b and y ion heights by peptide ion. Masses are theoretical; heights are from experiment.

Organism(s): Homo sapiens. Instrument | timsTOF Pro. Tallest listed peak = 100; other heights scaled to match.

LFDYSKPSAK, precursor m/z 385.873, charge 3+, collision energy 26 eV
305.1819 [22] <y3>
390.7162 [33] <y7++>
402.2347 [100] <y4>
448.2296 [24] <y8++>
530.3297 [85] <y5>
617.3617 [29] <y6>
626.2820 [22] <b5>
780.4250 [14] <y7>
895.4520 [9] <y8>

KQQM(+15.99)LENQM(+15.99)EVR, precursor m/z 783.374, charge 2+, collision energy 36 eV
274.1874 [64] <y2>
385.2194 [87] <b3>
403.2299 [56] <y3>
532.2548 [100] <b4>
550.2654 [74] <y4>
645.3389 [86] <b5>
678.3239 [69] <y5>
774.3815 [13] <b6>
792.3669 [77] <y6>
888.4244 [60] <b7>
921.4095 [45] <y7>
1034.4935 [30] <y8>
1163.5183 [13] <b9>
1181.5289 [62] <y9>
1309.5875 [62] <y10>
1391.6294 [73] <b11>

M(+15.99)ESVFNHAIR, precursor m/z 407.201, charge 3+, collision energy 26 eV
288.2030 [34] <y2>
359.2401 [100] <y3>
379.2088 [65] <y6++>
428.7430 [65] <y7++>
463.1857 [26] <b4>
472.2591 [28] <y8++>
496.2990 [46] <y4>
610.3420 [68] <y5>
724.2971 [26] <b6>
757.4104 [43] <y6>
856.4788 [17] <y7>
943.5108 [37] <y8>

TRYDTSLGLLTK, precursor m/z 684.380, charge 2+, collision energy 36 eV
248.1605 [100] <y2>
258.1561 [82] <b2>
361.2445 [85] <y3>
474.3286 [83] <y4>
531.3501 [85] <y5>
536.2463 [79] <b4>
724.3260 [86] <b6>
832.5139 [79] <y8>
837.4101 [55] <b7>
894.4316 [91] <b8>
947.5408 [55] <y9>
1007.5156 [87] <b9>
1110.6041 [54] <y10>
1120.5997 [67] <b10>
1221.6473 [96] <b11>

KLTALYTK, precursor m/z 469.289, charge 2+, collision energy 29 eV
248.1605 [85] <y2>
411.2238 [85] <y3>
524.3079 [81] <y4>
595.3450 [56] <y5>
696.3926 [89] <y6>
791.4662 [100] <b7>
809.4767 [36] <y7>

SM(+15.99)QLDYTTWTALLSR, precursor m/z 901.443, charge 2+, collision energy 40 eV
235.0747 [29] <b2>
262.1510 [42] <y2>
363.1333 [78] <b3>
375.2350 [61] <y3>
476.2173 [100] <b4>
488.3191 [51] <y4>
559.3562 [33] <y5>
591.2443 [37] <b5>
660.4039 [64] <y6>
754.3076 [46] <b6>
846.4832 [38] <y7>
855.3553 [35] <b7>
947.5309 [30] <y8>
956.4030 [24] <b8>
1048.5786 [26] <y9>
1142.4823 [16] <b9>
1211.6418 [14] <y10>
1243.5300 [19] <b10>
1314.5671 [16] <b11>
1326.6688 [26] <y11>
1427.6511 [24] <b12>
1439.7529 [7] <y12>
1567.8115 [5] <y13>

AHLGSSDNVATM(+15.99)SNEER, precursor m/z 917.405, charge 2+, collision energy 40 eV
209.1033 [100] <b2>
322.1874 [71] <b3>
433.2041 [60] <y3>
466.2408 [24] <b5>
553.2729 [28] <b6>
634.2791 [40] <y5>
668.2998 [60] <b7>
781.3145 [56] <y6>
881.4112 [66] <b9>
882.3622 [49] <y7>
952.4483 [34] <b10>
953.3993 [60] <y8>
1166.5106 [53] <y10>
1512.6230 [73] <y14>
1625.7072 [27] <y15>